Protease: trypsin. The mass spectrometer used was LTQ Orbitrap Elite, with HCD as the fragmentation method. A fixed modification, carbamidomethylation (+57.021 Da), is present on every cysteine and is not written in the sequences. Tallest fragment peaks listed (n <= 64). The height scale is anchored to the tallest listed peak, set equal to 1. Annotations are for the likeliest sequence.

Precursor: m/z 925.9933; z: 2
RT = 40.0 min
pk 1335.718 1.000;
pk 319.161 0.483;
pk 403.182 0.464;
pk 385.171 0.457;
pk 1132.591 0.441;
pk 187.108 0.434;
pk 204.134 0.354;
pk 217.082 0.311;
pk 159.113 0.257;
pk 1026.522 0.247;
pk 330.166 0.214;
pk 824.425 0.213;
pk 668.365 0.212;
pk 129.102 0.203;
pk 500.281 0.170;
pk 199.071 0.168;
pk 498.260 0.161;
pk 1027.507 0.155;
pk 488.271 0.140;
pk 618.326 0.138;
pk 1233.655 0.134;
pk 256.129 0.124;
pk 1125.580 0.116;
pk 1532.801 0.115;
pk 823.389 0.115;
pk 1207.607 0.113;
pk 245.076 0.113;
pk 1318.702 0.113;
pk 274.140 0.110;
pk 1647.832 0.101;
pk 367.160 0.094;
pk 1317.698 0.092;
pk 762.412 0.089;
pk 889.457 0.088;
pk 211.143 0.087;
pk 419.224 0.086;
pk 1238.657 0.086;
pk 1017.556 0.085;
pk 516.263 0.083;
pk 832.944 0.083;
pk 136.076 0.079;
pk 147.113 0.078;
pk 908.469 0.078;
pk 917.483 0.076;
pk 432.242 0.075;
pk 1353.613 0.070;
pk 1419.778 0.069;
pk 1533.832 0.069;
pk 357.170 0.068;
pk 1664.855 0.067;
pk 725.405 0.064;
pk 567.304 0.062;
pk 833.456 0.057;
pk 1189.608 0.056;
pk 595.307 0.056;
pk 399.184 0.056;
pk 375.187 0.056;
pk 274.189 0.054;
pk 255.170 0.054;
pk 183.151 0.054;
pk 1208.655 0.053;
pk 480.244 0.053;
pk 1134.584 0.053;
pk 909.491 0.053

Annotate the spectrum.
ion	m/z
y1-H2O	129.102
y1	147.113
a2	159.113
int LP-CO	183.151
b2	187.108
int SE-H2O	199.071
y2	204.134
int LP	211.143
int SE	217.082
b3-H2O	256.129
b3	274.140
y3	319.161
int SEL	330.166
a4	375.187
b4-H2O	385.171
b4	403.182
y4	432.242
a5	488.271
b5-H2O	498.260
b5	516.263
b6-H2O	595.307
y5	618.326
y11 2+	668.365
b14 2+	824.425
y14 2+	832.944
y7	889.457
p-NH3 2+	917.483
y8	1026.522
y9	1125.580
b11	1233.655
y10	1238.657
y11-H2O	1317.698
y11-NH3	1318.702
y11	1335.718
b13	1532.801
b14	1647.832
y14	1664.855

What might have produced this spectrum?
  SVSELPIVHRDWLN(+0.98)GK 0.99

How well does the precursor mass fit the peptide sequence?
The expected m/z is 925.9916, making the error +1.8 ppm.

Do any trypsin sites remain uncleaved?
The peptide has 1, after R10.